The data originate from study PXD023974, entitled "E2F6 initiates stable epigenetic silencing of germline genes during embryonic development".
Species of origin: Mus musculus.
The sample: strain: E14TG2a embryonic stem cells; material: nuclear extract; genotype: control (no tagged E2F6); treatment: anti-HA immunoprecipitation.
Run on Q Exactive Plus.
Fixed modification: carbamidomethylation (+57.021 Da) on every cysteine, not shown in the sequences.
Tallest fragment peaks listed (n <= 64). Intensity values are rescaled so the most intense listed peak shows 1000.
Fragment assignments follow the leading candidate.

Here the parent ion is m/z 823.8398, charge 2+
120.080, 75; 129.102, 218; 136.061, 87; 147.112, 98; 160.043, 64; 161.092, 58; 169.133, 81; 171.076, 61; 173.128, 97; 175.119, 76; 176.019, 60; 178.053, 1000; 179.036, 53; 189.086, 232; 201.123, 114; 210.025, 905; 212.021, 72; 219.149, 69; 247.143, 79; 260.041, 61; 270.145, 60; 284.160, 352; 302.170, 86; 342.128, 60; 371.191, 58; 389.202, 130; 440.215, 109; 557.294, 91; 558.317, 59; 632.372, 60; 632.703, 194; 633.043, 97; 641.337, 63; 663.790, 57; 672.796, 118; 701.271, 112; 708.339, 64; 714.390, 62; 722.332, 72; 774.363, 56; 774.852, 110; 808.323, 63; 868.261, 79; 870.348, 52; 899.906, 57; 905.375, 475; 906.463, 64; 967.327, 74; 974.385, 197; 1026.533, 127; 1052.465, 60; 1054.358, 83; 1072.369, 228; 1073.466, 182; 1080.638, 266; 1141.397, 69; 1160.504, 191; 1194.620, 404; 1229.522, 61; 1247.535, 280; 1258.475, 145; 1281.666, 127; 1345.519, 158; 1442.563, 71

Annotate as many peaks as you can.
808.323 (y7) | 905.375 (y8) | 1072.369 (y9) | 1258.475 (y11) | 189.086 (b2) | 302.170 (b3) | 389.202 (b4) | 1052.465 (b10) | 1442.563 (b13) | 1054.358 (y9-H2O) | 1073.466 (y10-H3PO4) | 1160.504 (y11-H3PO4) | 1247.535 (y12-H3PO4) | 171.076 (b2-H2O) | 284.160 (b3-H2O) | 371.191 (b4-H2O) | 557.294 (b6-H2O) | 672.796 (b13-H3PO4++) | 722.332 (b14-H3PO4++) | 161.092 (a2) | 774.852 (parent-H3PO4++) | 701.271 (internal PGRDCD)

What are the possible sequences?
TSLSSVS(ph)PGRDCDVS [confident]

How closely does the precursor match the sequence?
Using the theoretical m/z of 823.8400, one obtains an error of -0.3 ppm.

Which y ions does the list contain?
y7, y8, y9 and y11.

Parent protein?
E3 ubiquitin-protein ligase Topors (Topors, Q80Z37), residues 1019 to 1033.